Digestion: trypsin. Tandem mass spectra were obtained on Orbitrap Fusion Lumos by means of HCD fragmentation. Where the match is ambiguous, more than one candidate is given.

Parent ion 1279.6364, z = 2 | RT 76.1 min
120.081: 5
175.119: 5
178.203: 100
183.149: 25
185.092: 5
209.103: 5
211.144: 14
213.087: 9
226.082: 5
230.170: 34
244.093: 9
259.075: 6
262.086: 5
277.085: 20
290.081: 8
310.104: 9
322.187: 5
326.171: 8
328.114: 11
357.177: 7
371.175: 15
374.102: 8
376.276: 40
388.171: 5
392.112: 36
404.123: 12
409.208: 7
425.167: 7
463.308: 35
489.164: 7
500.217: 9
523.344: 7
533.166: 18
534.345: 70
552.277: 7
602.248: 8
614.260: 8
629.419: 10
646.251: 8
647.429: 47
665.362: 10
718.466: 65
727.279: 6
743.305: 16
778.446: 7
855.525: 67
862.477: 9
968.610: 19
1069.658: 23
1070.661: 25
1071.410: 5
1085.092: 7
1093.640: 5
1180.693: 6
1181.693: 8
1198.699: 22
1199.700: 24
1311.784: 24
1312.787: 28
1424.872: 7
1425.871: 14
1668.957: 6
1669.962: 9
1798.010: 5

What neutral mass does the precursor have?
2557.258 Da. Working: subtract the proton mass 1.00728 from the m/z, then multiply by 2.

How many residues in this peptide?
Residues: 20.

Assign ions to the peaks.
y_1+: 376.276
y_2+: 463.308
y_3+: 534.345
y_4+: 647.429
y_5+: 718.466
y_6+: 855.525
y_7+: 968.610
y_8+: 1069.658
y_9+: 1198.699
y_10+: 1311.784
y_11+: 1424.872
b_2+: 277.085
b_3+: 392.112
b_4+: 489.164
b_5+: 602.248
y_4-H2O+: 629.419
y_9-H2O+: 1180.693
b_2-CH4SO+: 213.087
b_2-H2O+: 259.075
b_3-CH4SO+: 328.114
b_3-H2O+: 374.102
b_4-CH4SO+: 425.167
internal-PI-CO: 183.149
internal-HA: 209.103
internal-PI: 211.144
internal-EN-H2O: 226.082
internal-EN: 244.093
internal-C[Carbamidomethyl]E-CO: 262.086
internal-C[Carbamidomethyl]E: 290.081
internal-LHA: 322.187
internal-DPI: 326.171
internal-NEI: 357.177
internal-PIC[Carbamidomethyl]: 371.175
internal-C[Carbamidomethyl]EN: 404.123
internal-PIC[Carbamidomethyl]E: 500.217
internal-C[Carbamidomethyl]ENE: 533.166
internal-PIC[Carbamidomethyl]EN: 614.260
internal-PIC[Carbamidomethyl]ENE: 743.305
whole tag: 230.170
y_8+ isotope: 1070.661
y_9-H2O+ isotope: 1181.693
y_9+ isotope: 1199.700
y_10+ isotope: 1312.787

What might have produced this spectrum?
M[Oxidation]EDPIC[Carbamidomethyl]ENEILETLHAIASK[TMT6plex] (0.99)